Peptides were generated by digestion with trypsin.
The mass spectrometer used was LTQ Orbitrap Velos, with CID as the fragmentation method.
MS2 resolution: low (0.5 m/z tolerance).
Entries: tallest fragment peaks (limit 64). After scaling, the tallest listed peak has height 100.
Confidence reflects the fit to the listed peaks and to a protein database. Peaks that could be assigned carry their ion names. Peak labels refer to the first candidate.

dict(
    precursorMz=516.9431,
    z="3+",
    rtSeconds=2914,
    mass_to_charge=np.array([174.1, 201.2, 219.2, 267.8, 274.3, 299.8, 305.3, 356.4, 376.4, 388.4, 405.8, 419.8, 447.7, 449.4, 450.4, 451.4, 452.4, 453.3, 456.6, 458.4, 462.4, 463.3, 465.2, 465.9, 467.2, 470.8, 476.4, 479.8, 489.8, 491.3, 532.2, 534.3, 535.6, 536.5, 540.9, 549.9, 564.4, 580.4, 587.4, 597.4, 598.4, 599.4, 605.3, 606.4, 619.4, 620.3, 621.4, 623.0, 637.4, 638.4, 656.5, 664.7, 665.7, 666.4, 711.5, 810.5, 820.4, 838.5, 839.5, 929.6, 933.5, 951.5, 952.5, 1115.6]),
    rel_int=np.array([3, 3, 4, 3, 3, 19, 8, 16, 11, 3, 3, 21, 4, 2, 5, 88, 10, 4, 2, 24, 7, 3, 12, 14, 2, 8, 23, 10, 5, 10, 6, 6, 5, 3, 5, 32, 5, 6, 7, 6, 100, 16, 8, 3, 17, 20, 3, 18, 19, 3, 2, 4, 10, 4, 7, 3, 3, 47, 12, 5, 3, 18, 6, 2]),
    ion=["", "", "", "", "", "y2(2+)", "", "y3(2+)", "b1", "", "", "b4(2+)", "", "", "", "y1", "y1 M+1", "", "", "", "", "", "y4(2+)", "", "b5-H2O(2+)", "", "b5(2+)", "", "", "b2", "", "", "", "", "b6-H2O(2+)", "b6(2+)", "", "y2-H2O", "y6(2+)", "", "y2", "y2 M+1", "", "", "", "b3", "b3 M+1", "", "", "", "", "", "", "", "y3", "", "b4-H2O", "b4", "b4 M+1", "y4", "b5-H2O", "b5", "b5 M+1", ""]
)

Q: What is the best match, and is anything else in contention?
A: [+304.2054]-ADEW[+31.9898]LM[+15.9949]K[+304.2054], highly likely

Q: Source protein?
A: Myosin-10 (Myh10, Q9JLT0, Rattus norvegicus), residues 588 to 594; number of other genes with the same peptide: 2.

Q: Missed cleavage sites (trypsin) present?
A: It has none.